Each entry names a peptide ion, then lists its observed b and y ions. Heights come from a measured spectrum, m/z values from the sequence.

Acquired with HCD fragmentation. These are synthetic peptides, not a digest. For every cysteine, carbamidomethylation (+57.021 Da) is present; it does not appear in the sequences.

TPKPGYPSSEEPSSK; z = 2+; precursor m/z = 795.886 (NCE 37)
147.113 <10.0> = y1+ | 199.108 <22.0> = b2+ |
234.145 <25.0> = y2+ | 321.177 <14.0> = y3+ |
327.203 <27.0> = b3+ | 418.230 <100.0> = y4+ |
547.272 <10.0> = y5+ | 644.340 <19.0> = b6+ |
676.315 <6.0> = y6+ | 696.836 <10.0> = y13++ |
763.347 <9.0> = y7+ | 850.379 <10.0> = y8+ |
947.432 <83.0> = y9+ | 1044.500 <5.0> = b10+ |
1110.495 <9.0> = y10+ | 1167.516 <15.0> = y11+ |
1173.542 <8.0> = b11+ | 1264.569 <60.0> = y12+ |
1392.664 <4.0> = y13+

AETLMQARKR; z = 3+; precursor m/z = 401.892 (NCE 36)
175.119 <96.5> = y1+ | 201.087 <41.9> = b2+ |
265.680 <7.0> = y4++ | 302.135 <2.3> = b3+ |
303.214 <14.0> = y2+ | 329.709 <19.8> = y5++ |
395.229 <84.9> = y6++ | 451.771 <54.6> = y7++ |
502.295 <100.0> = y8++ | 530.352 <9.3> = y4+ |
566.816 <16.3> = y9++ | 658.411 <10.5> = y5+ |
789.451 <12.8> = y6+ | 902.535 <2.3> = y7+

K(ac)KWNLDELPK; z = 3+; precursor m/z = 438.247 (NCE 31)
147.113 <27.0> = y1+ | 243.147 <3.0> = b3++ |
244.166 <100.0> = y2+ | 299.208 <13.0> = b2+ |
300.169 <6.0> = b4++ | 356.711 <3.0> = b5++ |
357.250 <15.0> = y3+ | 485.287 <11.0> = b3+ |
486.292 <24.0> = y4+ | 599.330 <26.0> = b4+ |
601.319 <43.0> = y5+ | 712.414 <3.0> = b5+ |
714.403 <8.0> = y6+

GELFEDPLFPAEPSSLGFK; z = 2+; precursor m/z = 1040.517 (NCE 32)
147.113 <2.0> = y1+ | 187.071 <13.0> = b2+ |
294.181 <2.0> = y2+ | 300.155 <29.0> = b3+ |
351.203 <7.0> = y3+ | 447.224 <6.0> = b4+ |
464.287 <6.0> = y4+ | 516.772 <2.0> = y10++ |
551.319 <4.0> = y5+ | 576.266 <2.0> = b5+ |
590.306 <3.0> = y11++ | 638.351 <2.0> = y6+ |
691.293 <3.0> = b6+ | 735.404 <56.0> = y7+ |
788.346 <2.0> = b7+ | 864.446 <7.0> = y8+ |
901.430 <7.0> = b8+ | 935.483 <5.0> = y9+ |
1032.536 <100.0> = y10+ | 1048.499 <10.0> = b9+ |
1179.604 <19.0> = y11+ | 1292.688 <3.0> = y12+ |
1389.741 <33.0> = y13+ | 1504.768 <6.0> = y14+ |
1633.811 <2.0> = y15+

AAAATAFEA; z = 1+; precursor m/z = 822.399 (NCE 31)
214.119 <21.9> = b3+ | 219.098 <4.1> = y2+ |
285.156 <31.5> = b4+ | 366.166 <19.2> = y3+ |
386.203 <71.2> = b5+ | 437.203 <8.2> = y4+ |
457.241 <100.0> = b6+ | 538.251 <20.5> = y5+ |
604.309 <57.5> = b7+ | 609.288 <8.2> = y6+ |
680.325 <4.1> = y7+ | 733.352 <41.1> = b8+

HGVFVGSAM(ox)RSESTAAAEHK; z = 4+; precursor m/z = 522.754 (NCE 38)
147.113 <10.0> = y1+ | 195.088 <42.0> = b2+ |
242.629 <4.0> = y4++ | 270.650 <1.0> = b5++ |
278.148 <8.0> = y5++ | 284.172 <43.0> = y2+ |
294.156 <51.0> = b3+ | 313.666 <2.0> = y6++ |
441.224 <100.0> = b4+ | 484.251 <26.0> = y4+ |
540.293 <18.0> = b5+ | 555.289 <40.0> = y5+ |
597.314 <14.0> = b6+ | 626.326 <22.0> = y6+ |
637.801 <13.0> = b12++ | 667.312 <6.0> = y12++ |
681.317 <9.0> = b13++ | 684.346 <2.0> = b7+ |
702.830 <4.0> = y13++ | 727.373 <5.0> = y7+ |
731.841 <4.0> = b14++ | 746.346 <3.0> = y14++ |
774.857 <7.0> = y15++ | 814.405 <2.0> = y8+ |
1030.480 <1.0> = y10+

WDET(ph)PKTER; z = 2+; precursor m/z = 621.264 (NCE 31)
175.119 <23.0> = y1+ | 302.114 <19.0> = b2+ |
315.682 <9.0> = y5++ | 405.209 <18.0> = y3+ |
431.156 <8.0> = b3+ | 470.710 <18.0> = y7++ |
528.224 <21.0> = y8++ | 630.357 <100.0> = y5+ |
940.414 <9.0> = y7+ | 1055.441 <9.0> = y8+

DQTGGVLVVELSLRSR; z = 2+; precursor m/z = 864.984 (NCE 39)
175.119 <60.0> = y1+ | 244.093 <83.0> = b2+ |
262.151 <18.0> = y2+ | 345.140 <12.0> = b3+ |
459.183 <27.0> = b5+ | 480.285 <10.0> = y8++ |
558.252 <17.0> = b6+ | 586.362 <18.0> = y10++ |
618.368 <11.0> = y5+ | 692.917 <16.0> = y13++ |
731.452 <22.0> = y6+ | 743.441 <19.0> = y14++ |
807.470 <100.0> = y15++ | 860.495 <15.0> = y7+ |
959.563 <45.0> = y8+ | 1058.632 <29.0> = y9+ |
1171.716 <30.0> = y10+ | 1384.827 <9.0> = y13+ |
1485.875 <7.0> = y14+

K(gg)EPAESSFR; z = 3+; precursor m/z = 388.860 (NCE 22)
175.119 <13.0> = y1+ | 205.113 <4.0> = y3++ |
235.124 <11.0> = b3++ | 248.629 <10.0> = y4++ |
270.642 <4.0> = b4++ | 322.187 <17.0> = y2+ |
335.164 <4.0> = b5++ | 372.188 <46.0> = b2+ |
397.196 <54.0> = y7++ | 409.219 <35.0> = y3+ |
469.241 <10.0> = b3+ | 496.251 <100.0> = y4+ |
540.278 <52.0> = b4+ | 625.294 <59.0> = y5+ |
669.320 <18.0> = b5+ | 696.331 <15.0> = y6+ |
793.384 <8.0> = y7+

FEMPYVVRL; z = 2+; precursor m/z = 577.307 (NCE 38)
132.102 <2.0> = y1+ | 277.118 <59.0> = b2+ |
288.203 <6.0> = y2+ | 373.732 <12.0> = y6++ |
387.271 <6.0> = y3+ | 486.340 <19.0> = y4+ |
649.403 <31.0> = y5+ | 746.456 <100.0> = y6+ |
877.496 <33.0> = y7+ | 1006.539 <7.0> = y8+

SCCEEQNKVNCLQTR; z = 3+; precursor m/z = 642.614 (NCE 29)
175.119 <10.0> = y1+ | 248.070 <35.0> = b2+ |
276.167 <8.0> = y2+ | 396.195 <1.0> = y6++ |
404.225 <13.0> = y3+ | 408.101 <5.0> = b3+ |
509.777 <5.0> = y8++ | 517.309 <6.0> = y4+ |
537.143 <2.0> = b4+ | 566.798 <3.0> = y9++ |
630.828 <9.0> = y10++ | 666.186 <2.0> = b5+ |
677.340 <20.0> = y5+ | 695.349 <23.0> = y11++ |
759.870 <34.0> = y12++ | 791.383 <67.0> = y6+ |
839.885 <100.0> = y13++ | 890.451 <35.0> = y7+ |
919.901 <2.0> = y14++ | 1018.546 <8.0> = y8+ |
1132.589 <11.0> = y9+ | 1260.648 <4.0> = y10+

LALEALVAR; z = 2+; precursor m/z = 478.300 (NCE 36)
175.119 <22.0> = y1+ | 185.128 <56.0> = b2+ |
246.156 <11.0> = y2+ | 298.213 <5.0> = b3+ |
345.224 <16.0> = y3+ | 427.255 <6.0> = b4+ |
458.309 <26.0> = y4+ | 498.292 <3.0> = b5+ |
529.346 <100.0> = y5+ | 658.388 <81.0> = y6+ |
771.472 <68.0> = y7+ | 842.509 <36.0> = y8+